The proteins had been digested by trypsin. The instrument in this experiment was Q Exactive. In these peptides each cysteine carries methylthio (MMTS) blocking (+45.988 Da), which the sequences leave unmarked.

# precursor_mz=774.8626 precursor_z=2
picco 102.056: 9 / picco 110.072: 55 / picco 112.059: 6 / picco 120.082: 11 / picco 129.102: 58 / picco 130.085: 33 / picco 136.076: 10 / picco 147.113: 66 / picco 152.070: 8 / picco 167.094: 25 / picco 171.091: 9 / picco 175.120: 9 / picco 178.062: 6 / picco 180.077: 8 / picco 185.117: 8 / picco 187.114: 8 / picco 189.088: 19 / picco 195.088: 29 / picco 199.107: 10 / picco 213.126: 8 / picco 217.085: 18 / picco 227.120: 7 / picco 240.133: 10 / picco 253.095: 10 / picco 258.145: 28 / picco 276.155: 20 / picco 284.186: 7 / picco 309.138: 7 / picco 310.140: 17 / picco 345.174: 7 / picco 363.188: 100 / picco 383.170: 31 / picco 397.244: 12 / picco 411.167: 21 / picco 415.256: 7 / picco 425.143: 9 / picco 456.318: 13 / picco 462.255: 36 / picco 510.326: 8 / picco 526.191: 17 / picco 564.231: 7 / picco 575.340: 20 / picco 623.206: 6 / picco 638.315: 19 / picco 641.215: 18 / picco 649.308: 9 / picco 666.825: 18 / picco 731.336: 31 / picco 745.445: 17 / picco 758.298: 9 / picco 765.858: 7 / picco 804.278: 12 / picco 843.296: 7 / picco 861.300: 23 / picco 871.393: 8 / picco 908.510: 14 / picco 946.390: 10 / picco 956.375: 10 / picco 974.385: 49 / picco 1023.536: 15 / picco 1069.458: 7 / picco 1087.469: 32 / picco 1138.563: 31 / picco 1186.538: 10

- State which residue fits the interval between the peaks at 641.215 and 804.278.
  The gap amounts to 163.063; the matching residue is tyrosine (Y) at residue mass 163.063.

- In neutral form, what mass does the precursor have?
  From (m/z − 1.00728) × 2 we get 1547.711 Da.

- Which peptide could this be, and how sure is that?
  * SEGHDDYGLLVSEK	high

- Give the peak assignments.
  * 102.056 = E immonium
* 110.072 = H immonium
* 129.102 = y1-H2O
* 130.085 = y1-NH3
* 136.076 = Y immonium
* 147.113 = y1
* 167.094 = int GH-CO
* 189.088 = a2
* 195.088 = int GH
* 217.085 = b2
* 253.095 = int HD
* 258.145 = y2-H2O
* 276.155 = y2
* 345.174 = y3-H2O
* 363.188 = y3
* 383.170 = a4
* 411.167 = b4
* 425.143 = int GHDD
* 462.255 = y4
* 526.191 = b5
* 575.340 = y5
* 623.206 = b6-H2O
* 638.315 = y11++
* 641.215 = b6
* 666.825 = y12++
* 745.445 = y7
* 765.858 = p-H2O++
* 804.278 = b7
* 843.296 = b8-H2O
* 861.300 = b8
* 908.510 = y8
* 946.390 = a9
* 956.375 = b9-H2O
* 974.385 = b9
* 1023.536 = y9
* 1069.458 = b10-H2O
* 1087.469 = b10
* 1138.563 = y10
* 1186.538 = b11

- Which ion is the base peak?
  Ion y3 is the peak at m/z 363.188: the last 3 residues (SEK), charge 1+.

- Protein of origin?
  Calnexin (LOC102601553, M1B4H5), residues 62 to 75; number of other genes with the same peptide: 1.

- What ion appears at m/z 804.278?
  The ion b7 gives the peak at m/z 804.278; it corresponds to the first 7 residues (SEGHDDY), charge 1+.

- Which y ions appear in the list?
  y1, y2, y3, y4, y5, y7, y8, y9, y10, y11 and y12.